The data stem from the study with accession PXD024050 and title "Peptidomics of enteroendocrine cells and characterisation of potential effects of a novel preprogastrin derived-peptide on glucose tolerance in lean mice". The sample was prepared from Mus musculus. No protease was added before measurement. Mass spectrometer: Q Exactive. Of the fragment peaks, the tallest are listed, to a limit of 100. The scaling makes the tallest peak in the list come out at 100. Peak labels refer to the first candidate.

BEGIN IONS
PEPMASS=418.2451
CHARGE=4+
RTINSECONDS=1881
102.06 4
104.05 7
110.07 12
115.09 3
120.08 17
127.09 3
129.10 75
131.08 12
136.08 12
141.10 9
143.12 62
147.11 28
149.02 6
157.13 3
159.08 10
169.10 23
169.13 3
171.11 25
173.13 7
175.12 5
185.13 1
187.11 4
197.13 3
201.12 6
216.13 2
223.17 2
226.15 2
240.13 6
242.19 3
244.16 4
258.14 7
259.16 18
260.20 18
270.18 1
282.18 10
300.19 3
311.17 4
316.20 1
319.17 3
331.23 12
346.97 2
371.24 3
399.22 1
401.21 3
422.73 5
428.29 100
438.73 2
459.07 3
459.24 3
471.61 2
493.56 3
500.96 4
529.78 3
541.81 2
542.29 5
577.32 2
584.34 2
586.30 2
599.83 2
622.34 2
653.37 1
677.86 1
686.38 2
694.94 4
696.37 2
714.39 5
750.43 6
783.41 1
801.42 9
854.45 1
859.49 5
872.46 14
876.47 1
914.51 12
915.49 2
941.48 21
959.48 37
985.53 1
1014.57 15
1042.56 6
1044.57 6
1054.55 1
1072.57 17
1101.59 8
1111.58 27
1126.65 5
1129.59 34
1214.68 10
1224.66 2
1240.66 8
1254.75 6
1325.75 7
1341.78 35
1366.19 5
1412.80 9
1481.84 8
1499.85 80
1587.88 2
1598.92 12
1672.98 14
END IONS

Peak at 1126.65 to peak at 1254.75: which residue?
Subtraction gives 128.10, which matches the residue mass of lysine (K) (128.09).

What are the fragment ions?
{"147.11": "y1 +K", "260.20": "y2 +L", "331.23": "y3 +A", "428.29": "y4 +P", "1126.65": "y11", "1254.75": "y12 +K", "1341.78": "y13 +S", "471.61": "y14^3+ +A", "1499.85": "y15 +S", "750.43": "y15^2+", "1598.92": "y16 +V", "171.11": "b2 +AV", "258.14": "b3 +S", "1042.56": "b11", "1129.59": "b12 +S", "129.10": "y1-H2O", "242.19": "y2-H2O", "1481.84": "y15-H2O", "240.13": "b3-H2O", "311.17": "b4-H2O", "1111.58": "b12-H2O", "1224.66": "b13-H2O", "143.12": "a2", "1014.57": "a11", "1101.59": "a12", "131.08": "int. SA-CO", "141.10": "int. PA-CO", "157.13": "int. AL-CO", "159.08": "int. SA", "169.10": "int. PA", "173.13": "int. SL-CO", "185.13": "int. AL", "187.11": "int. VS", "201.12": "int. SL", "216.13": "int. SK", "282.18": "int. LPA", "300.19": "int. VSL", "102.06": "imm. E"}

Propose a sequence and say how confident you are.
AVSASKERGGVSLPALK
Conf.: 0.99

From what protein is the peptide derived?
Histone H1.5 (H1-5, P43276), residues 47 to 63 (other genes whose proteins hold it: 1).